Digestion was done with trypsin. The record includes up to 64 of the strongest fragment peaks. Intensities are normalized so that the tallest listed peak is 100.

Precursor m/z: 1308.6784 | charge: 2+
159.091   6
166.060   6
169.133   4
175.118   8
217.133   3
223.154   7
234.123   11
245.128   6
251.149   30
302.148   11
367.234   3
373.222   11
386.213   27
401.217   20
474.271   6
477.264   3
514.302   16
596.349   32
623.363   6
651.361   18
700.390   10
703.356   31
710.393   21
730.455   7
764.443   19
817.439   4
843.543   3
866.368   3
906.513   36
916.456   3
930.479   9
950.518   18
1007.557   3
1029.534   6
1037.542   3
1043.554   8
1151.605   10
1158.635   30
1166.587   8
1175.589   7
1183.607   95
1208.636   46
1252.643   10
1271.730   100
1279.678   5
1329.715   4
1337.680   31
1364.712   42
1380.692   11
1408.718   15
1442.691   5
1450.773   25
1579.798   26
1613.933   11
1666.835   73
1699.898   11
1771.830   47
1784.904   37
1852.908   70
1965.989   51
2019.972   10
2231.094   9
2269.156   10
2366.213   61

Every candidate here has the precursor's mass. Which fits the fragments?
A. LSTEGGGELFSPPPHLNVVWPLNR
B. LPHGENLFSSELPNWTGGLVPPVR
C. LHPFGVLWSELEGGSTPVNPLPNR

C (LHPFGVLWSELEGGSTPVNPLPNR). Matching b and y ions: 2 for A, 2 for B and 25 for C.

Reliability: 0.99
Assigned peaks: 159.091 = immonium W | 175.118 = y1 | 217.133 = int PF-CO | 223.154 = a2 | 245.128 = int PF | 251.149 = b2 | 302.148 = int PFG | 386.213 = y3 | 401.217 = int PFGV | 477.264 = b4-H2O | 514.302 = int PFGVL | 596.349 = y5 | 623.363 = a6 | 651.361 = b6 | 710.393 = y6 | 764.443 = b7 | 906.513 = y8 | 950.518 = b8 | 1007.557 = y9 | 1037.542 = b9 | 1151.605 = y11 | 1166.587 = b10 | 1183.607 = y22++ | 1208.636 = y12 | 1279.678 = b11 | 1337.680 = y13 | 1408.718 = b12 | 1450.773 = y14 | 1579.798 = y15 | 1666.835 = y16 | 1852.908 = y17 | 1965.989 = y18 | 2269.156 = y21 | 2366.213 = y22